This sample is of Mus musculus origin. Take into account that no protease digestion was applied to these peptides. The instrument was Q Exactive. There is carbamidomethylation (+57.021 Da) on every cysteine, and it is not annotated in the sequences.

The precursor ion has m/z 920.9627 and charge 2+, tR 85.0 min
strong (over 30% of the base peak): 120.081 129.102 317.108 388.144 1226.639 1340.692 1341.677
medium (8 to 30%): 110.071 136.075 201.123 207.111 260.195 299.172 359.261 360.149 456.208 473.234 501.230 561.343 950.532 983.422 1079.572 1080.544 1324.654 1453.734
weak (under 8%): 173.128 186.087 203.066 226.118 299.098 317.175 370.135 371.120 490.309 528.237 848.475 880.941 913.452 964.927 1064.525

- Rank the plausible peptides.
  * SDNAINFEEFLAMVIK [very strong]

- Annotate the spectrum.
  - Imm-F, 120.08
- y1-H2O, 129.10
- int. NA, 186.09
- b2, 203.07
- y2, 260.20
- b3-H2O, 299.10
- int. NAI, 299.17
- b3, 317.11
- y3, 359.26
- a4, 360.15
- b4-H2O, 370.14
- b4-NH3, 371.12
- b4, 388.14
- a5, 473.23
- y4, 490.31
- b5, 501.23
- y5, 561.34
- y8, 950.53
- y9, 1079.57
- y10, 1226.64
- y11, 1340.69

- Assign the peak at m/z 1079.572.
  m/z: 1079.572 | Ion: y9 | Description: the last 9 residues (EEFLAMVIK), charge 1+

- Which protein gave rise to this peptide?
  Protein S100-A8 (S100a8, P27005), residues 62 to 77.